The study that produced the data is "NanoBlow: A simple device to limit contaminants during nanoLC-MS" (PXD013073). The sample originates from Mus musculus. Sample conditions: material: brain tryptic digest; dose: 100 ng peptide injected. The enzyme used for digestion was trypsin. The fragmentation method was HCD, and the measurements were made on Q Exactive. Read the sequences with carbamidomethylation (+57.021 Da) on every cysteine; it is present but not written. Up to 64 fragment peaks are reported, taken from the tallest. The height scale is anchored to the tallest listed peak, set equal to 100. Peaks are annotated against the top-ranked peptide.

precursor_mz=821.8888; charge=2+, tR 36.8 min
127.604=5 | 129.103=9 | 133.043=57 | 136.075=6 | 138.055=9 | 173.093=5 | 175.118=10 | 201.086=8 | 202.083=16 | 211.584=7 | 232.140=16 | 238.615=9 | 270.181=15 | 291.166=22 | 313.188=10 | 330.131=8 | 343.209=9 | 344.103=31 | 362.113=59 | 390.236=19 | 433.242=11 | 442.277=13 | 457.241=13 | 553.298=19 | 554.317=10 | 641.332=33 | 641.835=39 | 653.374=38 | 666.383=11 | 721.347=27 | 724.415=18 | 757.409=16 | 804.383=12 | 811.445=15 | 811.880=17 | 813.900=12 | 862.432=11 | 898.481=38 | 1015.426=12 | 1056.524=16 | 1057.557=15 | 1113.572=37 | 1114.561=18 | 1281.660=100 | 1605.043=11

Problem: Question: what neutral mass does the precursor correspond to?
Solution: Neutral mass: 1641.763 Da; formula: (m/z − 1.00728) × 2.

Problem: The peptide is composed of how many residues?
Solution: Number of residues: 17.

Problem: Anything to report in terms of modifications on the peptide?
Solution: No reportable modification.

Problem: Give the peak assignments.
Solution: y1 175.118 | y2 232.140 | y4 442.277 | y6 653.374 | y7 724.415 | y8 811.445 | y9 898.481 | y12 1113.572 | y14 1281.660 | y14 2+ 641.332 | y15 2+ 721.347 | b2 202.083 | b3 362.113 | b3-H2O 344.103 | imm C(cam) 133.043 | y14 2+ isotope 641.835

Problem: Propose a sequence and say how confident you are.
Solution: NSCPAGSASSAPNPLGR, 0.99

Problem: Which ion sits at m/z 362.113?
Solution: m/z 362.113 is identified as b3, representing the first 3 residues (NSC), charge 1+.